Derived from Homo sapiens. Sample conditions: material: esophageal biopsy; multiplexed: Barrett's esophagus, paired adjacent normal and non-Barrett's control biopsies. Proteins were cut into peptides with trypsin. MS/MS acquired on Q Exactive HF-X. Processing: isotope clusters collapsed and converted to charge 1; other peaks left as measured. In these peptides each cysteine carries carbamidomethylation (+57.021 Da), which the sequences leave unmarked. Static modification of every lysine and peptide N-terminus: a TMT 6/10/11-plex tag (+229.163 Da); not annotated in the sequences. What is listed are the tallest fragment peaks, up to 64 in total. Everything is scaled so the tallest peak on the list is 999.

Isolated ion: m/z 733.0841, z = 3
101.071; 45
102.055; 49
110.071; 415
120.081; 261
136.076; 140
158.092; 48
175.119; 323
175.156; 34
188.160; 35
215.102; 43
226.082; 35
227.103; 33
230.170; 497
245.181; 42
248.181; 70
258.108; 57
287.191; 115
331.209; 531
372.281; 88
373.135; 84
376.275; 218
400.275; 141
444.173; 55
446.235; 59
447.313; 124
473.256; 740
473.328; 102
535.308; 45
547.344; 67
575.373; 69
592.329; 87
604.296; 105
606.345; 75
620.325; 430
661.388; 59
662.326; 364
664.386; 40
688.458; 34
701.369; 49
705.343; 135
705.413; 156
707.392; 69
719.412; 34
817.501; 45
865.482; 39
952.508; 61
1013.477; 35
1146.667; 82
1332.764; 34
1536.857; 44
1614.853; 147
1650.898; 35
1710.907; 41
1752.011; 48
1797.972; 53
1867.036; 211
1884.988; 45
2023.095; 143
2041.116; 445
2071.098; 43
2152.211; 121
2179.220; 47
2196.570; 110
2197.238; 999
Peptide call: GIFNGFSVTLKEDGVR, probability 99%
Precursor mass error: -0.2 ppm
Share of listed intensity explained: 43%
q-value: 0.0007
Protein: Solute carrier family 25 member 3 (SLC25A3, Q00325)
Residues: 102-117
Species: Homo sapiens
Residues the ladder does not order: G5-F6, T9-E12, G14-V15
Explained peaks:
immonium E	102.055
immonium F	120.081
y1-NH3	158.092
y1	175.119
tag ion	230.170
b1	287.191
y3	331.209
a2	372.281
b2	400.275
y4	446.235
b3	547.344
b4	661.388
b6	865.482
b7	952.508
y8	1146.667
y10	1332.764
y12	1536.857
y13	1650.898
b12	1752.011
y14	1797.972
b13	1867.036
prec	2197.238